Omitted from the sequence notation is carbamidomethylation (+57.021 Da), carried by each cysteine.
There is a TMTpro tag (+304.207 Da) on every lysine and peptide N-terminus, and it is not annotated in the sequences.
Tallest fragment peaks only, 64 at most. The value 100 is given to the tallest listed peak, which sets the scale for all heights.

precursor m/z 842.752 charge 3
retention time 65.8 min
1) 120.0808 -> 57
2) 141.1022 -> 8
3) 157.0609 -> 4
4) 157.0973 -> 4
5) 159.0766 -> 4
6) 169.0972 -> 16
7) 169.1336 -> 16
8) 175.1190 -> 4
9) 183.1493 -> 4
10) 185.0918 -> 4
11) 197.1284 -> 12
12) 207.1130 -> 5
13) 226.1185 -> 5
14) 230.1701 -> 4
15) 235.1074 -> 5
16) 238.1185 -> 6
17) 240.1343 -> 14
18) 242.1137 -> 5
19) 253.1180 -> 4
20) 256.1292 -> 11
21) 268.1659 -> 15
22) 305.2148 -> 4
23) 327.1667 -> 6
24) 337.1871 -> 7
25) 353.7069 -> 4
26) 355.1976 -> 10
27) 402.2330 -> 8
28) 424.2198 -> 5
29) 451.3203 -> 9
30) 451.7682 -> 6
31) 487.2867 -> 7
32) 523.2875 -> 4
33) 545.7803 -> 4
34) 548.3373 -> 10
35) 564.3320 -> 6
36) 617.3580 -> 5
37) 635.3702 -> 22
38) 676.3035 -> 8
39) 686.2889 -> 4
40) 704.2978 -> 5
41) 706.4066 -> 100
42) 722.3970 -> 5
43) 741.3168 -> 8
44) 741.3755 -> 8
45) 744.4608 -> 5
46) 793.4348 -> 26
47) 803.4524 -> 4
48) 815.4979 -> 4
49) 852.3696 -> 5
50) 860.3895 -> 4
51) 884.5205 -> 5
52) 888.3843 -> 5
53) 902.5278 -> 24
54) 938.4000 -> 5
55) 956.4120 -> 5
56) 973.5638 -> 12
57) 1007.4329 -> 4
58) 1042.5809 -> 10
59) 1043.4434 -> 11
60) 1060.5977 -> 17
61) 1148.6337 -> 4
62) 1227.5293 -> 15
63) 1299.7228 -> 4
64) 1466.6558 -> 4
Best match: ASTAAPVASPAAPSPGSSGGGGFFSS
Chance of being right: 0.90
Not ruled out: none
Mods: only the fixed ones | Calculated mass: 2525.2359 Da | Backbone bonds with an ion: 9 of 25 | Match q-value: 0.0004 | Species: Mus musculus | Measured neutral mass: 2525.234 Da | Cleavage: one end was not made by the enzyme | Residues whose order the peaks leave open: A1-T3, P10-A12, P13-S14, P15-S26
Marked peaks:
| m/z | ion |
|---|---|
| 120.0808 | imm F |
| 141.1022 | int AP-CO |
| 157.0973 | int SP-CO |
| 159.0766 | int AS |
| 169.0972 | int AP |
| 169.1336 | int PV-CO |
| 185.0918 | int SP |
| 197.1284 | int PV |
| 207.1130 | int FS-CO |
| 235.1074 | int FS |
| 238.1185 | int ASP-H2O |
| 240.1343 | int AAP |
| 242.1137 | int SPG |
| 256.1292 | int ASP |
| 268.1659 | int APV |
| 305.2148 | cleaved tag |
| 327.1667 | int ASPA |
| 337.1871 | int PAAP |
| 355.1976 | int PVAS |
| 424.2198 | int PAAPS |
| 523.2875 | int PVASPA |
| 564.3320 | b3 |
| 617.3580 | b4-H2O |
| 635.3702 | b4 |
| 706.4066 | b5 |
| 803.4524 | b6 |
| 884.5205 | b7-H2O |
| 902.5278 | b7 |
| 973.5638 | b8 |
| 1042.5809 | b9-H2O |
| 1043.4434 | y12 |
| 1060.5977 | b9 |
| 1227.5293 | y14 |
| 1299.7228 | b12 |
| 1466.6558 | y17 |

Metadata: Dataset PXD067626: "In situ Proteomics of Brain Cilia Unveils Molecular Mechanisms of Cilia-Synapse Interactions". organism=Mus musculus. Conditions of this sample: extract: streptavidin-enriched biotinylated proteins; fraction: fraction 7. Proteolysis was carried out with trypsin. Tandem mass spectra were obtained by HCD.